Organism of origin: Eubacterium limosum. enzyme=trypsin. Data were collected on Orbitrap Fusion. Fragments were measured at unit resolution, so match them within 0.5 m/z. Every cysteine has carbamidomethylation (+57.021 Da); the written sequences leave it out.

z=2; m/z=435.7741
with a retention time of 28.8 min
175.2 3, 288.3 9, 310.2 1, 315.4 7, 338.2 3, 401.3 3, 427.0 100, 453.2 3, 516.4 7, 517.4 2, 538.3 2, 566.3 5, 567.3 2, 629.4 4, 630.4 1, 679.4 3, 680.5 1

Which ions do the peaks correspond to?
175.2  y1
288.3  y2
315.4  y5++
338.2  b3-NH3
401.3  y3
427.0  precursor-H2O++
453.2  b4-NH3
516.4  y4
517.4  y4 isotope
566.3  b5-NH3
567.3  b5-NH3 isotope
629.4  y5
630.4  y5 isotope
679.4  b6-NH3
680.5  b6-NH3 isotope

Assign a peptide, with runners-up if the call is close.
1. QIIDIIR [near certain]

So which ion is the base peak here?
The peak at m/z 427.0 is the ion precursor-H2O++, which here means the whole peptide after loss of water.

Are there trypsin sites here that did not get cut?
The peptide contains none.

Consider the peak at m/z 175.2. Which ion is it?
That peak, m/z 175.2, is y1: the last residue (R), charge 1+.